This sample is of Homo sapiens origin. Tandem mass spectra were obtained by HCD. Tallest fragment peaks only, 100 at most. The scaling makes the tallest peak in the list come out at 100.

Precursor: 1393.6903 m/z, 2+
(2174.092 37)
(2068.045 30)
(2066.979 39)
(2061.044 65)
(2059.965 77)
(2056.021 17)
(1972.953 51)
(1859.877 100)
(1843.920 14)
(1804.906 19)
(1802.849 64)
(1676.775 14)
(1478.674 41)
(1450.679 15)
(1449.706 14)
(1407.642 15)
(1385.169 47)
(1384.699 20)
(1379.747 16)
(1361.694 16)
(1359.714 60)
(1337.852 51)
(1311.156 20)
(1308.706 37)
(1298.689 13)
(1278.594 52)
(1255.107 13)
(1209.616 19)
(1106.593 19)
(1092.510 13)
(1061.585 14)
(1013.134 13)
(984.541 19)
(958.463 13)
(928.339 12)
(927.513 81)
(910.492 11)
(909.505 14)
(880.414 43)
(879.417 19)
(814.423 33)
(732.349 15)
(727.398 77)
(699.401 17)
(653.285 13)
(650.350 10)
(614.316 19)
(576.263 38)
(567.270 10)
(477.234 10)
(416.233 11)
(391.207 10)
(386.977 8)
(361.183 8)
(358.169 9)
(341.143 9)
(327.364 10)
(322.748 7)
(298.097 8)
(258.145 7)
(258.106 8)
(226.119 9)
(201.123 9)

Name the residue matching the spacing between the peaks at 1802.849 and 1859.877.
Taking the difference yields 57.028, in agreement with glycine (G), residue mass 57.021.

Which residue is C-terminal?
F = phenylalanine.

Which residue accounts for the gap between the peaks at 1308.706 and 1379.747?
That is a gap of 71.041, so it matches alanine (A) (residue mass 71.037).

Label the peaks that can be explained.
y_3 +HIF (416.233), y_4 +C[+57.0215] (576.263), y_6 +GV (732.349), y_7 +F (879.417), y_11 (1278.594), y_12 +E (1407.642), y_13 +A (1478.674), y_16 +PQV (1802.849), y_17 +G (1859.877), y_18 +L (1972.953), y_19 +S (2059.965), b_2 +KE (258.145), b_5 +EQV (614.316), b_6 +I (727.398), b_7 +S (814.423), b_8 +L (927.513), b_9 +G (984.541), b_12 +PQV (1308.706), b_13 +A (1379.747), b_24++ (1311.156), b_8-H2O (909.505), b_8-NH3 (910.492), a_6 (699.401), precursor-H2O++ (1384.699), precursor-NH3++ (1385.169), internal IS (201.123), internal PQ (226.119), internal EQ (258.106), internal C[+57.0215]H (298.097)

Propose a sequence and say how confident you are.
  KEEQVISLGPQVAEGENVFGVC[+57.0215]HIF	very strong

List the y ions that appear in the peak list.
y3, y4, y6, y7, y11, y12, y13, y16, y17, y18 and y19.

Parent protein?
Small ribosomal subunit protein uS11 (RPS14, P62263), residues 10 to 34.

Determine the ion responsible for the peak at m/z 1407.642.
The signal at m/z 1407.642 corresponds to y_12, namely the last 12 residues (EGENVFGVCHIF), charge 1+.